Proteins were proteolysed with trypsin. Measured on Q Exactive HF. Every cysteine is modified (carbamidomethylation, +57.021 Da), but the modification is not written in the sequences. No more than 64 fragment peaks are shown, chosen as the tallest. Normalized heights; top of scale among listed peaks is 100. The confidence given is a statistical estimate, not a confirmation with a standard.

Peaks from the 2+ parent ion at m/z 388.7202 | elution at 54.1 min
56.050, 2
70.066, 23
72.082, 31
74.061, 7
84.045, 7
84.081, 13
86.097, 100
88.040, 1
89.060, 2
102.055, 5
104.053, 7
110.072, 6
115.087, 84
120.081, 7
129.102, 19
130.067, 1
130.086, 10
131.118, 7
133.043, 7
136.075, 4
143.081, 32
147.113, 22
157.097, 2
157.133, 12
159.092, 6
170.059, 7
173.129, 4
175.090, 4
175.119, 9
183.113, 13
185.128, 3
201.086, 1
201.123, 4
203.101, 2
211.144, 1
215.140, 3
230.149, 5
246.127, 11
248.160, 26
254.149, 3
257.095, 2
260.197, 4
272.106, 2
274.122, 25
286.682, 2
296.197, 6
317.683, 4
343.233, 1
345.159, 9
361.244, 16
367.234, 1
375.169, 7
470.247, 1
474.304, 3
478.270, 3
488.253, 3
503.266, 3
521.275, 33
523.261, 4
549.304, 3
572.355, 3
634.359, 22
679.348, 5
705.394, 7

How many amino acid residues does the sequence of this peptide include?
7 residues long.

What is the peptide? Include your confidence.
AALCLTK, probability 0.99

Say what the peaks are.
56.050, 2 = unassigned
70.066, 23 = unassigned
72.082, 31 = unassigned
74.061, 7 = immonium T
84.045, 7 = unassigned
84.081, 13 = immonium K-NH3
86.097, 100 = immonium L/I
88.040, 1 = unassigned
89.060, 2 = unassigned
102.055, 5 = unassigned
104.053, 7 = unassigned
110.072, 6 = unassigned
115.087, 84 = a2
120.081, 7 = unassigned
129.102, 19 = y1-H2O
130.067, 1 = unassigned
130.086, 10 = y1-NH3
131.118, 7 = unassigned
133.043, 7 = immonium C(cam)
136.075, 4 = unassigned
143.081, 32 = b2
147.113, 22 = y1
157.097, 2 = unassigned
157.133, 12 = int(AL-CO)
159.092, 6 = unassigned
170.059, 7 = unassigned
173.129, 4 = unassigned
175.090, 4 = unassigned
175.119, 9 = unassigned
183.113, 13 = unassigned
185.128, 3 = int(AL)
201.086, 1 = unassigned
201.123, 4 = unassigned
203.101, 2 = unassigned
211.144, 1 = unassigned
215.140, 3 = int(LT)
230.149, 5 = y2-H2O
246.127, 11 = int(LC-CO)
248.160, 26 = y2
254.149, 3 = unassigned
257.095, 2 = unassigned
260.197, 4 = unassigned
272.106, 2 = unassigned
274.122, 25 = int(LC)
286.682, 2 = unassigned
296.197, 6 = unassigned
317.683, 4 = y5^2
343.233, 1 = y3-H2O
345.159, 9 = int(ALC)
361.244, 16 = y3
367.234, 1 = unassigned
375.169, 7 = int(CLT)
470.247, 1 = unassigned
474.304, 3 = unassigned
478.270, 3 = unassigned
488.253, 3 = int(LCLT)
503.266, 3 = y4-H2O
521.275, 33 = y4
523.261, 4 = unassigned
549.304, 3 = unassigned
572.355, 3 = unassigned
634.359, 22 = y5
679.348, 5 = unassigned
705.394, 7 = y6

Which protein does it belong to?
Large ribosomal subunit protein bL34c (LOC100526907, I1MER5), residues 92 to 98; it is shared, with other genes numbering 3.